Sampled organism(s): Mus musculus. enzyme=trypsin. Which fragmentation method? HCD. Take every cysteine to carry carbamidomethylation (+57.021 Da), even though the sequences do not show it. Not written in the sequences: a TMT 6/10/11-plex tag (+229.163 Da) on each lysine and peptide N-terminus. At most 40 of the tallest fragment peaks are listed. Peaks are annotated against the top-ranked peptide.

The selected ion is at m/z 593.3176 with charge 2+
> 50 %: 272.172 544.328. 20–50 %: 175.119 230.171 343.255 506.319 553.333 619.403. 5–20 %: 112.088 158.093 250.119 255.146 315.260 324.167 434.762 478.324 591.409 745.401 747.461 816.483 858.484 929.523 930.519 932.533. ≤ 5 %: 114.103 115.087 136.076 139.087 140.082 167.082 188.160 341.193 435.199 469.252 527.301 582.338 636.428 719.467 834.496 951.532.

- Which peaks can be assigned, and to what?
  R-NH3 immonium (112.09), Y immonium (136.08), y1-NH3 (158.09), y1 (175.12), intact tag (230.17), y2-NH3 (255.15), y2 (272.17), a1 (315.26), y3-H3PO4 (341.19), b1 (343.26), y4-H3PO4 (469.25), a2 (478.32), b2 (506.32), parent-H3PO4 2+ (544.33), y5-H3PO4 (582.34), a3 (591.41), b3 (619.40), a4 (719.47), y6-H3PO4 (745.40), b4 (747.46), b5-H3PO4 (816.48)

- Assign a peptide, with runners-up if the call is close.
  {"LYLQS[Phospho]PR": "high"}

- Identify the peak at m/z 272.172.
  m/z: 272.172 | Ion: y2 | Description: the last 2 residues (PR), charge 1+

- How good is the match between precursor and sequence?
  Using the theoretical m/z of 593.3152, one obtains an error of +4.1 ppm.

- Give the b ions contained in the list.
  b1, b2, b3 and b4.

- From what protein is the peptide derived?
  Plakophilin-4 (Pkp4, Q68FH0), residues 1129 to 1135.